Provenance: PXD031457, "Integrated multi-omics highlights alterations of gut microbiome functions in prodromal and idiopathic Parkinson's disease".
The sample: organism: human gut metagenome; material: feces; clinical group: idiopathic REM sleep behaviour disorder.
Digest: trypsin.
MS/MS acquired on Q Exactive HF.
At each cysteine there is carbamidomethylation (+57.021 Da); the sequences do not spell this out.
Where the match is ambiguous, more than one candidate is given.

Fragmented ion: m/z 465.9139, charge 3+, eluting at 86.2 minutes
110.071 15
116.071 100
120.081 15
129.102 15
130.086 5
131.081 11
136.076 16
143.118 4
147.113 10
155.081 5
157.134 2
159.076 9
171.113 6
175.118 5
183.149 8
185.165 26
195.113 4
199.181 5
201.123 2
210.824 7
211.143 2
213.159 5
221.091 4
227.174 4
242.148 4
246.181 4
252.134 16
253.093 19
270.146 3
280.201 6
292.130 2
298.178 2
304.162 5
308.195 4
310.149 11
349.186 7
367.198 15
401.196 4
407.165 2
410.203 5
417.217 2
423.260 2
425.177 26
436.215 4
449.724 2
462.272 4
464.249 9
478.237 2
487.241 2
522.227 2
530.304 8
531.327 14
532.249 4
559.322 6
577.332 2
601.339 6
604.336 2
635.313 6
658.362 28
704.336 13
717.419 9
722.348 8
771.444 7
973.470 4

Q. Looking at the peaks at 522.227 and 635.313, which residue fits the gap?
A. The peaks are 113.086 apart, matching leucine or isoleucine (L/I) with residue mass 113.084.

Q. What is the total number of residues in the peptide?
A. Residues: 14.

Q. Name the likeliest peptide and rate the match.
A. TAHDPISPPGPPIP
Match confidence: high

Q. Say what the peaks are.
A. 116.071 is y1, 425.177 is b4, 252.134 is int(PPG), 110.071 is Imm-H, 704.336 is b7-H2O, 310.149 is b3, 722.348 is b7, 349.186 is int(PPGP), 559.322 is int(PPGPPI), 635.313 is b6, 155.081 is b2-H2O, 410.203 is b8++, 973.470 is b10, 462.272 is int(PGPPI), 401.196 is b8-H2O++, 308.195 is y3-H2O, 478.237 is b10-H2O++, 423.260 is y4, 487.241 is b10++, 211.143 is y2-H2O, 298.178 is int(PIS), 449.724 is b9-H2O++, 522.227 is b5, 407.165 is b4-H2O, 577.332 is y6